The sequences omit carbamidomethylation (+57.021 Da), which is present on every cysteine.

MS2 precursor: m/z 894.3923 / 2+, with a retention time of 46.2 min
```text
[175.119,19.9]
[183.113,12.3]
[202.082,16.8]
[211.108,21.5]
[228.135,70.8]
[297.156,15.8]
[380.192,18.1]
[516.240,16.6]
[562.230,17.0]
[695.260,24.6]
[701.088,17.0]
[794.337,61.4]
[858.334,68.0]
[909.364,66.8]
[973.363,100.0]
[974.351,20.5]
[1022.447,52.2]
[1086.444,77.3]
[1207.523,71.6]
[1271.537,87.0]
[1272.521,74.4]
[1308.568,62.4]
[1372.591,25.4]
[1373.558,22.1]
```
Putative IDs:
* LNSTTGQIDYDEM(ox)ER (prob. 99%)
Modified residues: oxidation on M13; Monoisotopic mass: 1786.7680 Da; Mass error: +1.2 ppm; Matched intensity: 84%; Cleavages seen: 8 of 14; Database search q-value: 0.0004; Precursor neutral mass: 1786.770 Da; Residues whose order the peaks leave open: L1-N2, S3-T4, G6-Q7, D11-E14
Identified fragments:
* 175.119 = y1
* 202.082 = int. NS
* 211.108 = b2-NH3
* 228.135 = b2
* 297.156 = b3-H2O
* 516.240 = y4-CH4SO
* 562.230 = y4-H2O
* 695.260 = y5
* 794.337 = y6-CH4SO
* 858.334 = y6
* 909.364 = y7-CH4SO
* 973.363 = y7
* 1022.447 = y8-CH4SO
* 1086.444 = y8
* 1207.523 = y10-CH4SO
* 1271.537 = y10
* 1308.568 = y11-CH4SO
* 1372.591 = y11

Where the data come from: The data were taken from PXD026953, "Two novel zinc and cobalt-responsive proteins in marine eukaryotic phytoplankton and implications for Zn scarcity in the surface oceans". Protein cleavage by trypsin. Mass spectrometer used: Q Exactive.